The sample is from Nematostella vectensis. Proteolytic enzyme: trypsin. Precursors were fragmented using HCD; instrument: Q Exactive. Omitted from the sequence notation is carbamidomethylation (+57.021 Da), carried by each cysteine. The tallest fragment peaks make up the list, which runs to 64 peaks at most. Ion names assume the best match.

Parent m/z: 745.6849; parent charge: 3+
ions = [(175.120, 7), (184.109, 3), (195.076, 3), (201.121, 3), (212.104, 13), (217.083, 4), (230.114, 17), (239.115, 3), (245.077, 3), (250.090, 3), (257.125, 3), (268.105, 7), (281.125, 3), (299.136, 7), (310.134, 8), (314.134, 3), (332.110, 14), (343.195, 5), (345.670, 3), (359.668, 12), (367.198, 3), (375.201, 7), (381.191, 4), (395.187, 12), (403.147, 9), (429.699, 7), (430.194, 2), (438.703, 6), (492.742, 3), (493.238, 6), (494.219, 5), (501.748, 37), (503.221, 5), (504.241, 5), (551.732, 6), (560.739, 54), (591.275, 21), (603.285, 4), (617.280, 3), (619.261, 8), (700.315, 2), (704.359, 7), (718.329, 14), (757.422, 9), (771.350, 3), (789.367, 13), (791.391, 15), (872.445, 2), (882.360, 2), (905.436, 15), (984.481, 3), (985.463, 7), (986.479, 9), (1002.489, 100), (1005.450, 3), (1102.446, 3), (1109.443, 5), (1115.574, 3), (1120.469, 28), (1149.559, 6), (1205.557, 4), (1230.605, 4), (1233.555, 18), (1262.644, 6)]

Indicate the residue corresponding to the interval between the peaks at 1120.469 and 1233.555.
They sit 113.086 apart, and that matches leucine or isoleucine (L/I) (residue mass 113.084).

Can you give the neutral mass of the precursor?
A neutral mass of 2234.033 Da follows from (m/z − 1.00728) × 3.

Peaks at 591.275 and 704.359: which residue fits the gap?
gap=113.084; residue=leucine or isoleucine (L/I); residue mass=113.084

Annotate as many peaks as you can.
{"175.120": "y1", "184.109": "int PN-CO", "212.104": "int PN", "217.083": "int SE", "239.115": "b2", "245.077": "int ED", "281.125": "int PNS-H2O", "299.136": "int PNS", "310.134": "b5^2+", "332.110": "int SED", "359.668": "b6^2+", "375.201": "y3", "395.187": "b7^2+", "403.147": "int ASED", "429.699": "b8-H2O^2+", "430.194": "b8-NH3^2+", "438.703": "b8^2+", "492.742": "y9-H2O^2+", "493.238": "y9-NH3^2+", "494.219": "b9-H2O^2+", "501.748": "y9^2+", "503.221": "b9^2+", "504.241": "y4", "551.732": "b10-H2O^2+", "560.739": "b10^2+", "591.275": "y5", "617.280": "b11^2+", "619.261": "b5", "700.315": "b6-H2O", "704.359": "y6", "718.329": "b6", "771.350": "b7-H2O", "789.367": "b7", "791.391": "y7", "905.436": "y8", "984.481": "y9-H2O", "985.463": "y9-NH3", "1002.489": "y9", "1005.450": "b9", "1115.574": "y10", "1120.469": "b10", "1205.557": "a11", "1230.605": "y11", "1233.555": "b11"}

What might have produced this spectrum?
HTHNEVASEDIPNSLSEAER [99%]

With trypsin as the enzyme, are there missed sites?
No missed cleavages.